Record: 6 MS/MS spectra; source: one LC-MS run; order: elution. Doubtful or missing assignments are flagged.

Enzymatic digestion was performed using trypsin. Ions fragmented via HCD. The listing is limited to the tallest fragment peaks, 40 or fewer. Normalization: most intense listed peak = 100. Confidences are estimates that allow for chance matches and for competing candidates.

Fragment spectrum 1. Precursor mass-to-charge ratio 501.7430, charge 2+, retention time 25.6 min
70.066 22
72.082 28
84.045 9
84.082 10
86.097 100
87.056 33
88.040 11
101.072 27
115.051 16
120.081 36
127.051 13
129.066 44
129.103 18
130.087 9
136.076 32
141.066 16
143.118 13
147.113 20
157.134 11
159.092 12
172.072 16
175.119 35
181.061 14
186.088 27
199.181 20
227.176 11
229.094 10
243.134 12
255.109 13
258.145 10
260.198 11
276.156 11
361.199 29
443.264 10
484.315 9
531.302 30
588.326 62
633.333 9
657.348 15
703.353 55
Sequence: AGGNN[Deamidated]GGLWR 0.99
Molecular formula: C42H63N15O14
Peak assignments:
| m/z | ion |
|---|---|
| 86.097 | imm(L/I) |
| 588.326 | y5 |
| 703.353 | y6 |
| 129.066 | b2 |
| 175.119 | y1 |
| 87.056 | imm(N) |
| 531.302 | y4 |
| 361.199 | y2 |
| 101.072 | a2 |
| 186.088 | b3 |
| 115.051 | internal GG |
| 172.072 | internal GN |
| 159.092 | imm(W) |
| 229.094 | internal GGN |

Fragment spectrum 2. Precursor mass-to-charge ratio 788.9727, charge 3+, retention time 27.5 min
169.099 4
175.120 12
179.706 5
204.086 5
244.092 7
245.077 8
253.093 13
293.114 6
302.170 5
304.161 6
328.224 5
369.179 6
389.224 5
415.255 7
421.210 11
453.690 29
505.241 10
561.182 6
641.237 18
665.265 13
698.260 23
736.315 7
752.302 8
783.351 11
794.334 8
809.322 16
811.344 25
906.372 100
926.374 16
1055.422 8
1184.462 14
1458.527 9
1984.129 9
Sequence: HDC[Carbamidomethyl]LDGIDEENC[Carbamidomethyl]PGSC[Carbamidomethyl]SNER at M+1 0.99
Molecular formula: C89H138N30O40S3
Peak assignments:
| m/z | ion |
|---|---|
| 906.372 | y8 |
| 453.690 | y8++ |
| 811.344 | b7 |
| 698.260 | b6 |
| 641.237 | b5 |
| 809.322 | y7 |
| 926.374 | b8 |
| 1184.462 | b10 |
| 253.093 | b2 |
| 665.265 | y5 |
| 175.120 | y1 |
| 783.351 | a7 |
| 505.241 | y4 |
| 1458.527 | b12 |
| 245.077 | internal DE |
| 1055.422 | b9 |
| 752.302 | y6 |
| 244.092 | internal EN |
| 304.161 | y2 |

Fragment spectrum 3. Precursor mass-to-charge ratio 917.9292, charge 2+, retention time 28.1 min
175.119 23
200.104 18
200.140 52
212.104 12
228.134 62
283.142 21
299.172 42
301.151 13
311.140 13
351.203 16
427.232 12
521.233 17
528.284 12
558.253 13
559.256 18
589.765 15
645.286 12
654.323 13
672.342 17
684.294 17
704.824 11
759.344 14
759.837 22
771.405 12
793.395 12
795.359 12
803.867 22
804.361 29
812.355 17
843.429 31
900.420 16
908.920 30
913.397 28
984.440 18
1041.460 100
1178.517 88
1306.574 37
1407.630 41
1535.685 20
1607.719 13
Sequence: NLAQTQHGATQYC[Carbamidomethyl]WR at M+1 0.99
Molecular formula: C78H116N26O24S
Peak assignments:
| m/z | ion |
|---|---|
| 1041.460 | y8 |
| 1178.517 | y9 |
| 228.134 | b2 |
| 200.140 | a2 |
| 299.172 | b3 |
| 1407.630 | y11 |
| 1306.574 | y10 |
| 908.920 | prec-NH3++ |
| 804.361 | y13++ isotope |
| 913.397 | y6 |
| 175.119 | y1 |
| 759.837 | y12-NH3++ |
| 803.867 | y13++ |
| 283.142 | internal AQT-H2O |
| 1535.685 | y12 |
| 200.104 | internal AQ |
| 984.440 | y7 |
| 521.233 | y3 |
| 684.294 | y4 |
| 812.355 | y5 |
| 589.765 | y9++ |
| 759.344 | y12-H2O++ |
| 301.151 | internal AQT |
| 795.359 | y13-NH3++ |
| 793.395 | b7 |
| 645.286 | y10-NH3++ |
| 528.284 | b5 |
| 427.232 | b4 |

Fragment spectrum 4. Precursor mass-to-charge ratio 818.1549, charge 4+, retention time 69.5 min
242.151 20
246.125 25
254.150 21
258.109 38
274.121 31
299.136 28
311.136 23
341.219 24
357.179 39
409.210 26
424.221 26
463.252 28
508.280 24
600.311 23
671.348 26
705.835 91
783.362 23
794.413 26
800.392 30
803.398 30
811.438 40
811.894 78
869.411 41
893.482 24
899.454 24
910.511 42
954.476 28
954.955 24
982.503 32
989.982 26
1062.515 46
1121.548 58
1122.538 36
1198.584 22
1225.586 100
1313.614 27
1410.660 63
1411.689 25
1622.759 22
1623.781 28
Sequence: QAQLLQEVYSEAGIDPNSVYYVEAHGTGTK at M+2 0.90
Molecular formula: C144H219N37O50
Peak assignments:
| m/z | ion |
|---|---|
| 1225.586 | y11 |
| 811.894 | y15++ |
| 1062.515 | y10 |
| 910.511 | b8 |
| 869.411 | y16++ |
| 811.438 | b7 |
| 357.179 | internal QEV |
| 258.109 | internal QE |
| 800.392 | y8 |
| 463.252 | y5 |
| 299.136 | internal PNS |
| 424.221 | b4-NH3 |
| 989.982 | y19++ |
| 794.413 | b7-NH3 |
| 671.348 | y7 |
| 1411.689 | y13 |
| 899.454 | y9 |
| 893.482 | b8-NH3 |
| 311.136 | b3-NH3 |
| 600.311 | y6 |
| 783.362 | y8-NH3 |
| 242.151 | internal QL |

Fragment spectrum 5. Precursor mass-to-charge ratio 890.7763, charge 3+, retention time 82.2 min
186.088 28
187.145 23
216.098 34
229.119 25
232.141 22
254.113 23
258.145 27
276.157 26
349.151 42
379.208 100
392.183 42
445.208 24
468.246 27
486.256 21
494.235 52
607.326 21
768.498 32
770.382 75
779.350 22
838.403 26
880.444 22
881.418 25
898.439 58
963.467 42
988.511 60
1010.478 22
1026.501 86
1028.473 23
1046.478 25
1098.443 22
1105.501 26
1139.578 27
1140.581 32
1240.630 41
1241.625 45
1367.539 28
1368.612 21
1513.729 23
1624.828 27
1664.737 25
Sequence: LDYYSQFQPSSLTIQQYLDFGR at M+1 0.90
Molecular formula: C123H177N29O38
Peak assignments:
| m/z | ion |
|---|---|
| 379.208 | y3 |
| 1026.501 | y8 |
| 770.382 | y6 |
| 898.439 | y7 |
| 494.235 | y4 |
| 1241.625 | y10 isotope |
| 392.183 | b3 |
| 1240.630 | y10 |
| 216.098 | internal SQ |
| 1140.581 | y9 isotope |
| 1624.828 | y14 |
| 1139.578 | y9 |
| 881.418 | y7-NH3 |
| 229.119 | b2 |
| 232.141 | y2 |
| 486.256 | internal PSSLT |
| 607.326 | y5 |

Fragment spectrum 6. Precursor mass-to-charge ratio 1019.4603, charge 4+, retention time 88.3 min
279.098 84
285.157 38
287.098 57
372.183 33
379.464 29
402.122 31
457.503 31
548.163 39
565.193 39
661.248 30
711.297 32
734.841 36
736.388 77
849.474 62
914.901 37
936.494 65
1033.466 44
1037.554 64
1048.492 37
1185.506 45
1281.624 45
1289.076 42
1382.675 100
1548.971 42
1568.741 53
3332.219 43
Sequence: YDGNDIENPAFMEHEVNHYIDSVTDETSLEEFLAK at M+3 0.55; alternatively YDGNDIENPAFMEHEVN[Deamidated]HYIDSVTDETSLEEFLAK at M+2 0.20; alternatively YDGNDIEN[Deamidated]PAFMEHEVNHYIDSVTDETSLEEFLAK at M+2 0.15
Peak assignments, taking the likeliest candidate:
| m/z | ion |
|---|---|
| 1382.675 | y12 |
| 279.098 | b2 |
| 736.388 | y6 |
| 936.494 | y8 |
| 1037.554 | y9 |
| 849.474 | y7 |
| 287.098 | internal DGN |
| 1281.624 | y11 |
| 548.163 | b5-NH3 |
| 565.193 | b5 |
| 661.248 | b6-NH3 |